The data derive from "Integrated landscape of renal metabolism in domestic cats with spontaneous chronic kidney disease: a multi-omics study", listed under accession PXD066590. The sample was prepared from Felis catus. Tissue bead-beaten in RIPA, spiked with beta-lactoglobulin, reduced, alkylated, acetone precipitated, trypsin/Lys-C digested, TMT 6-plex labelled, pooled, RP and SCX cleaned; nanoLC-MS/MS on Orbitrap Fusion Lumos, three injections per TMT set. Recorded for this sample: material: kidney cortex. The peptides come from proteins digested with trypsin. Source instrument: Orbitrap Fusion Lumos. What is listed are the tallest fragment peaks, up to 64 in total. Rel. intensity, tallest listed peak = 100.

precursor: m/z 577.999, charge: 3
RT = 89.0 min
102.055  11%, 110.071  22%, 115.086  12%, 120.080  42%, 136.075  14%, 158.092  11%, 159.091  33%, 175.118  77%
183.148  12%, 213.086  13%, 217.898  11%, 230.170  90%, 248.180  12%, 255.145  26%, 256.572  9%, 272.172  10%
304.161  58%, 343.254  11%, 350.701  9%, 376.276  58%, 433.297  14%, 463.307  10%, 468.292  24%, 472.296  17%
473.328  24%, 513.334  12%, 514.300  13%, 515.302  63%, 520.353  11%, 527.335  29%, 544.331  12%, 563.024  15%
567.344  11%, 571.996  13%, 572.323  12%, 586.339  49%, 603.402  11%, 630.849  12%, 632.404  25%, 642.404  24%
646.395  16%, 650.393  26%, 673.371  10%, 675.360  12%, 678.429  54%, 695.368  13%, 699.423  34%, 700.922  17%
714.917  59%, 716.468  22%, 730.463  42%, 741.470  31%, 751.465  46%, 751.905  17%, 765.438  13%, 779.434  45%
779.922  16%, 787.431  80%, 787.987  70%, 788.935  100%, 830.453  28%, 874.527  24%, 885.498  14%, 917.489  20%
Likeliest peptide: (tmt)-LENLWGK(tmt)EER
Conf.: very high, 99%
Mods: a TMT 6/10/11-plex tag on the N-terminus and a TMT 6/10/11-plex tag on K7 | Calculated monoisotopic mass: 1730.9721 Da | From protein: Galectin (LGALS3, A0ABI7Z349) | Residues: 217-226 | Protein's organism: Felis catus
Peak labels: 230.170 is tag ion, 175.118 is y1, 714.917 is b8++, 304.161 is y2, 586.339 is b3, 779.434 is b9++, 699.423 is b4, 159.091 is imm. W, 830.453 is y5-NH3, 650.393 is b7++, 472.296 is b2, 885.498 is b5, 695.368 is y9++, 571.996 is p-H2O+++, 630.849 is y8++, 572.323 is p-NH3+++, 544.331 is internal-GK(tmt)E, 343.254 is b1, 158.092 is y1-NH3, 102.055 is imm. E, 673.371 is internal-GK(tmt)EE